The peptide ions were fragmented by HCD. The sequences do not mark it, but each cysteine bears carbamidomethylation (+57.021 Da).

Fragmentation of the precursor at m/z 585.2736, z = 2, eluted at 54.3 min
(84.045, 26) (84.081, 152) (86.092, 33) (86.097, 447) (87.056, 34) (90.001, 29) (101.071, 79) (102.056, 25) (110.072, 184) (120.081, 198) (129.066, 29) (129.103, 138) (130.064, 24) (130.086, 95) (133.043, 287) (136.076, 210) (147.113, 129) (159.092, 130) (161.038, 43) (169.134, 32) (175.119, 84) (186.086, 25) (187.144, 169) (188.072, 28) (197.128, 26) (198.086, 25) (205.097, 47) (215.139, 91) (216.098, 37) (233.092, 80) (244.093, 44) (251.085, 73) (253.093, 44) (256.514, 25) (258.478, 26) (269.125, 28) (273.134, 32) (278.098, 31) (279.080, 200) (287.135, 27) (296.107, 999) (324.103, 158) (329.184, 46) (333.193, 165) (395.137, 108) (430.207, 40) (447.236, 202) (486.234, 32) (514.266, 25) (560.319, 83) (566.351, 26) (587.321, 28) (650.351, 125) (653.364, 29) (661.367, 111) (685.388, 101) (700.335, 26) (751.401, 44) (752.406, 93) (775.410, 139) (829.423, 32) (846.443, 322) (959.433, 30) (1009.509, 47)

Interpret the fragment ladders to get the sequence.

From precursor m/z 585.2736 and charge 2+, the neutral mass comes to 1168.533 Da.

y ladder, read from the C-terminal end, beginning with water plus a proton (19.018):
y1 147.113: +128.095 = K
y2 333.193: +186.080 = W
y3 447.236: +114.043 = N
y4 560.319: +113.083 = L/I
y5 661.367: +101.048 = T
y6 775.410: +114.043 = N
y7 846.443: +71.033 = A
y8 1009.509: +163.066 = Y
Delta mass, final y ion to intact peptide (MH+): 160.03 = C(+57.02)

b ladder, starting at 1.007 for a proton, read from the N-terminus:
b2 324.103: +323.096 = a mass that would fit C(+57.02) + Y
b3 395.137: +71.034 = A

The matched sequence, CYANTINWK, has a theoretical mass of 1168.534 Da. The mass differences alone cannot distinguish L from I.

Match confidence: 0.99
Labelled peaks:
* 84.081 = K-NH3 immonium
* 86.097 = L/I immonium
* 87.056 = N immonium
* 129.103 = y1-H2O
* 130.086 = y1-NH3
* 133.043 = a1
* 136.076 = Y immonium
* 147.113 = y1
* 159.092 = W immonium
* 186.086 = internal AN
* 187.144 = internal TI-CO
* 197.128 = internal TI-H2O
* 198.086 = internal NT-H2O
* 215.139 = internal TI
* 216.098 = internal NT
* 269.125 = internal ANT-H2O
* 287.135 = internal ANT
* 296.107 = a2
* 324.103 = b2
* 329.184 = internal NTI
* 333.193 = y2
* 395.137 = b3
* 430.207 = y3-NH3
* 447.236 = y3
* 560.319 = y4
* 661.367 = y5
* 775.410 = y6
* 829.423 = y7-NH3
* 846.443 = y7
* 1009.509 = y8